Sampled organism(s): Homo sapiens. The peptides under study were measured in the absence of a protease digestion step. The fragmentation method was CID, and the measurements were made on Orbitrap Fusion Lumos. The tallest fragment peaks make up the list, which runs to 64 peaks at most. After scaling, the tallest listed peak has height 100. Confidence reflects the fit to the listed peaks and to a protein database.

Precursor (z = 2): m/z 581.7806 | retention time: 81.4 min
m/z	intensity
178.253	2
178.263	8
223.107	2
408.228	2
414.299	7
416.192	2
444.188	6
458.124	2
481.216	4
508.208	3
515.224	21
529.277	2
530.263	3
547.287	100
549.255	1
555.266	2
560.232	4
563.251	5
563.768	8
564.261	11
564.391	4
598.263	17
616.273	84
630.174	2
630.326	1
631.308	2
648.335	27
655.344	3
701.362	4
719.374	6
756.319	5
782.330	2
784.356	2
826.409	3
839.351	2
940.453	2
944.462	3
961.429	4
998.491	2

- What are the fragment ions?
  y2 223.107, y5 547.287, y6 648.335, y7 719.374, b4 444.188, b5 515.224, b6 616.273, b8 826.409, b9 940.453, y5-NH3 530.263, y6-H2O 630.326, y6-NH3 631.308, y7-H2O 701.362, y9-H2O 944.462, b6-H2O 598.263, a4 416.192

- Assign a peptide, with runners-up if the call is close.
  1) AEGWATPLNGF: firm, 99%

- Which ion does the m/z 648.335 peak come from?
  The peak at m/z 648.335 comes from y6, that is, the last 6 residues (TPLNGF), charge 1+.